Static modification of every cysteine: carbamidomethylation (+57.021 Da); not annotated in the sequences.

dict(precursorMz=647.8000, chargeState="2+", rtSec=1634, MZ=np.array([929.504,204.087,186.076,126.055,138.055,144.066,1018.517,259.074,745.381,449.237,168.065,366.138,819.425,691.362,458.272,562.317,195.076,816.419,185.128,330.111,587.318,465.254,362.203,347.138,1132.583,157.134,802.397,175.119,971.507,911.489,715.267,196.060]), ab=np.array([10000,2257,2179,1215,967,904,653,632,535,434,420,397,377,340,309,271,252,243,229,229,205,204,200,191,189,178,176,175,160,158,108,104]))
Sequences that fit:
  EM[+15.9949]AQQELSSQK - probable, 90%
PTMs: oxidation on M2; Chemical formula: C51H87N15O22S; Monoisotopic mass: 1293.5871 Da; Mass error: -1.3 ppm; Explained intensity: 14%; Bonds covered: 6 of 10; From protein: Kinesin-like protein KIF14 (KIF14, Q15058); Location: 963-973; Organism: Homo sapiens
Peak identities: y9 = 1018.517 | b2-H2O = 259.074 | y4 = 449.237 | y7 = 819.425 | y6 = 691.362 | y5 = 562.317 | b3-H2O = 330.111 | y3 = 362.203 | y7-NH3 = 802.397 | b6-H2O = 715.267

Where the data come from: Species sampled: Homo sapiens. Proteins were proteolysed with trypsin. The data were collected using HCD fragmentation.